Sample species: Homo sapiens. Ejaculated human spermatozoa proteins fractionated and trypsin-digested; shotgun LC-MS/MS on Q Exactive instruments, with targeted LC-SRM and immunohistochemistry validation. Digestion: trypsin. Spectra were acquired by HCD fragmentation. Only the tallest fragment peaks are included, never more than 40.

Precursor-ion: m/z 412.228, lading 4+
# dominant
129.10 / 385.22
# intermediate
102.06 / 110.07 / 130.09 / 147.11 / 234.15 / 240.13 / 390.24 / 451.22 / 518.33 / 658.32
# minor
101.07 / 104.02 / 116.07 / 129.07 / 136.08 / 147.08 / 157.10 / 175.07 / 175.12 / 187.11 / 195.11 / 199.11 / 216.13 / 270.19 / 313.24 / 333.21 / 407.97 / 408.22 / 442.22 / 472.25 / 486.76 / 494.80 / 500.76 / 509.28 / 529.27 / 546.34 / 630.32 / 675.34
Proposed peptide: RLN(deam)SGEKDVQKGVSK
ID confidence: confident
Modifications: deamidation on N3
Elemental formula: C68H120N22O25
Backbone bonds with an ion: 12 of 14
Protein match: Semenogelin-2 (SEMG2, Q02383)
Protein's organism: Homo sapiens
Stretches of unproven order: R1-L2, K7-D8
Peaks accounted for: 101.07 (Q immonium), 102.06 (E immonium), 129.10 (y1-H2O+), 130.09 (y1-NH3+), 147.11 (y1+), 157.10 (internal GV), 187.11 (y4-NH3++), 216.13 (y6+++), 234.15 (y2+), 270.19 (b2+), 333.21 (y3+), 385.22 (b3+), 390.24 (y4+), 407.97 (prec-NH3++++), 408.22 (prec-NH3++++ isotope), 442.22 (b8-H2O++), 451.22 (b8++), 472.25 (b4+), 494.80 (y9++), 500.76 (b9++), 518.33 (y5+), 529.27 (b5+), 630.32 (a6+), 658.32 (b6+)